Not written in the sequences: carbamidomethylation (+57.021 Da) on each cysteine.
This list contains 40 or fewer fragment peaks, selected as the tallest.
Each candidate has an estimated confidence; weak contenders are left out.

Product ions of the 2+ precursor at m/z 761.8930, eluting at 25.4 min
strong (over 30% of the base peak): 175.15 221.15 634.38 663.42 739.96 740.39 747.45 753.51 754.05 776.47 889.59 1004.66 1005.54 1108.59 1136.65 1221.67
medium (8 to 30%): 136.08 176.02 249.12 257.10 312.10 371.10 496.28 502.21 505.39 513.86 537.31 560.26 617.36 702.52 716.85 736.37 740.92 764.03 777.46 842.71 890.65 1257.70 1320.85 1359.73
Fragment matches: 175.15 (y1), 776.47 (y6), 889.59 (y7), 1004.66 (y8), 249.12 (b2), 634.38 (b5), 747.45 (b6), 1136.65 (b9), 1257.70 (y10-NH3), 502.21 (b4-NH3), 617.36 (b5-NH3), 221.15 (a2), 777.46 (y6 iso1)
Shortlist:
* FTNRDITCQIVR	high, 99%
Mods: only the fixed ones
Formula: C64H107N21O20S
Precursor error: -0.5 ppm
Bonds covered: 6 of 11
From protein: Large ribosomal subunit protein uL18 C-terminal eukaryotes domain-containing protein (CHLRE_14g621450v5, A8HP55)
Location: 55-66
Taxon: Chlamydomonas reinhardtii
Residues whose order the peaks leave open: F1-T2, N3-R4, T7-Q9, I10-V11

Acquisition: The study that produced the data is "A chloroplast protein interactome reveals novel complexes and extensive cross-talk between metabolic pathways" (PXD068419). The sample was obtained from Chlamydomonas reinhardtii. The sample: material: cells; genotype: expressing Venus-3xFLAG-tagged chloroplast protein; treatment: anti-FLAG affinity purification; medium: TP medium, air bubbling, 150 umol photons m-2 s-1 light; extract: FLAG pull-down eluate, in-gel tryptic digest. Peptides were produced with trypsin as the protease. The measurements were made on Orbitrap Fusion Lumos. MS2 resolution: low (0.5 m/z tolerance).